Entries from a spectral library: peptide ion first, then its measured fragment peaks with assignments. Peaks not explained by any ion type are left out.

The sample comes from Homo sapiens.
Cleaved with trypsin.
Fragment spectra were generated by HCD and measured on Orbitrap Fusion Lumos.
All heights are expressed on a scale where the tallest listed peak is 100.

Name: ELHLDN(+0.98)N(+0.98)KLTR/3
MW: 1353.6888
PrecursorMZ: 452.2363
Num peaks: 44
110.071 27 H immonium
175.119 15 y1
215.139 29 a2
223.155 13 int. LH-CO
244.129 5 int. N(+0.98)K
250.663 15 y4-NH3++
251.150 23 int. LH
259.141 3 y2-NH3
259.176 22 y4++
276.167 33 y2
307.685 7 y5-H2O++
308.175 5 y5-NH3++
316.690 41 y5++
362.182 46 b3-H2O
365.198 7 y6-H2O++
365.692 3 y6-NH3++
371.528 30 y9+++
374.203 34 y6++
380.193 27 b3
389.251 100 y3
409.223 6 y10+++
422.712 6 y7-H2O++
423.206 5 y7-NH3++
431.717 27 y7++
446.234 32 precursor-H2O+++
475.267 13 b4-H2O
479.255 5 y8-H2O++
481.205 12 int. HLDN(+0.98)
488.260 17 y8++
493.278 6 b4
517.346 29 y4
547.784 4 y9-H2O++
556.789 24 y9++
590.294 15 b5-H2O
608.305 6 b5
632.374 16 y5
705.322 13 b6-H2O
723.332 7 b6
747.401 12 y6
820.348 9 b7-H2O
838.360 4 b7
844.415 3 y7-H2O
862.428 19 y7
975.513 6 y8
Certainty: 99%

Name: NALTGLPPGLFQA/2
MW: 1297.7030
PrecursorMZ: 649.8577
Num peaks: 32
120.081 19 F immonium
155.081 2 int. PG
158.092 4 a2
186.087 7 b2
200.103 11 y2-H2O
201.087 8 y2-NH3
215.139 4 int. LT
218.113 5 y2
252.134 3 int. PPG
268.165 3 int. GLP
276.134 9 int. FQ
282.145 2 b3-NH3
299.171 12 b3
348.154 3 y3-NH3
365.182 4 y3
365.218 11 int. GLPP
400.219 4 b4
439.229 7 b5-H2O
440.211 7 b5-NH3
457.241 9 b5
512.287 11 int. PPGLF
535.286 4 y5
542.329 5 a6
552.314 6 b6-H2O
553.297 5 b6-NH3
570.325 11 b6
632.344 7 y6
640.346 11 int. PPGLFQ
712.366 5 y7-NH3
729.393 100 y7
821.455 3 b9
934.538 4 b10
Certainty: 99%

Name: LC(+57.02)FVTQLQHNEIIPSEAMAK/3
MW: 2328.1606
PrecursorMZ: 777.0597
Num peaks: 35
120.081 18 F immonium
129.102 5 y1-H2O
147.113 6 y1
201.123 12 y2-NH3
218.150 10 y2
230.113 6 int. TQ
246.127 14 a2
274.122 61 b2
280.111 9 int. C(+57.02)F-CO
308.106 9 int. C(+57.02)F
314.134 7 int. PSE
349.190 10 y3
367.181 7 y7++
385.172 12 int. PSEA
420.227 12 y4
421.190 20 b3
516.211 5 int. PSEAM
587.250 8 int. PSEAMA
636.304 6 y6
670.340 9 y12++
685.829 13 b11++
733.356 100 y7
790.909 6 y14++
846.438 30 y8
905.463 39 y16++
954.997 24 y17++
959.523 10 y9
1020.023 8 y18-NH3++
1028.531 50 y18++
1088.570 6 y10
1108.547 6 y19++
1202.610 10 y11
1339.669 12 y12
1370.655 6 b11
1483.740 5 b12
Certainty: 99%

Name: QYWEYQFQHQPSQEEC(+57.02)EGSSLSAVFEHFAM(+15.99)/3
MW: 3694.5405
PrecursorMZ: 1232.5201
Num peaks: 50
110.071 20 H immonium
136.076 19 Y immonium
159.092 74 W immonium
166.053 22 y1
237.090 15 y2
264.134 100 a2
266.124 24 int. QH
274.118 25 b2-H2O
285.134 22 int. HF
290.080 18 int. EC(+57.02)
292.129 66 b2
316.129 52 int. WE
347.102 14 int. C(+57.02)EG
384.159 15 y3
414.175 21 int. FEH
461.181 67 b3-NH3
478.208 41 b3
479.193 20 int. YWE
521.217 77 y4
541.252 18 int. QFQH
561.245 20 int. FEHF
589.240 32 b4-H2O
590.224 76 b4-NH3
607.251 35 b4
650.259 25 y5
671.315 16 y12++
710.807 17 b10-H2O++
753.289 24 b5-NH3
770.310 17 b5
797.329 78 y6
880.361 18 b6-H2O
896.398 43 y7
898.380 14 b6
967.434 39 y8
990.467 15 y9-CH4SO
1028.419 16 b7-NH3
1054.467 93 y9
1129.469 17 y20++
1155.490 15 b8-H2O
1167.553 26 y10
1254.584 36 y11
1293.542 18 b9-NH3
1310.560 15 b9
1334.641 14 y13-CH4SO
1341.617 16 y12
1398.635 40 y13
1420.607 19 b10-H2O
1421.596 44 b10-NH3
1438.616 18 b10
1439.621 23 b10 iso1
Certainty: 99%